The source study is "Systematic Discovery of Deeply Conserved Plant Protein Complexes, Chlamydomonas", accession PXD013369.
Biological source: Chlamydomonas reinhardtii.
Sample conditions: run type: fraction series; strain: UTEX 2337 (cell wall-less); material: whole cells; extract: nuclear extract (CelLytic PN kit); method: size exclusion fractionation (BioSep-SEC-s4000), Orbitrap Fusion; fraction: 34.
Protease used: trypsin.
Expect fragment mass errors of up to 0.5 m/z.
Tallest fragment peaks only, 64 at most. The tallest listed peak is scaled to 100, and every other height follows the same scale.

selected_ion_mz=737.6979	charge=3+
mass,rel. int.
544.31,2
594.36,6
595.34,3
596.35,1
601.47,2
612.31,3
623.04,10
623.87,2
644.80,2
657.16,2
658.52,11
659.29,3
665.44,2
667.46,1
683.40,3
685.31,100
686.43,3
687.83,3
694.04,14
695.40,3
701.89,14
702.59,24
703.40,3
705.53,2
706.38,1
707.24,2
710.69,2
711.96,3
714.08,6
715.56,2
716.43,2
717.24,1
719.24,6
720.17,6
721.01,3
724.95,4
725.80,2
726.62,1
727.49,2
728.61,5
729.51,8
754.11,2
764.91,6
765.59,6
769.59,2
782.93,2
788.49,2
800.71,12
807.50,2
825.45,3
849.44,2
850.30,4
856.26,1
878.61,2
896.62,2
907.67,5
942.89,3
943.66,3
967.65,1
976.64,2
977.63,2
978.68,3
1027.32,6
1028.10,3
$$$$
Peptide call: SAPAADVAAAAAPQAEPHGQPQR
Chance of being right: 99%
Modified residues: none; Elemental formula: C93H147N31O32; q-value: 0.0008; Protein: SAP domain-containing protein (CHLRE_09g394700v5, A0A2K3DD86); Organism: Chlamydomonas reinhardtii; Neutral mass: 2210.072 Da; Order not shown by the fragments: S1-A2, P3-V7, P13-R23
Assignments:
| m/z | ion |
|---|---|
| 623.04 | y11++ |
| 658.52 | y12++ |
| 694.04 | y13++ |
| 800.71 | y16++ |
| 685.31 | y21+++ |
| 612.31 | b7 |
| 683.40 | b8 |
| 825.45 | b10 |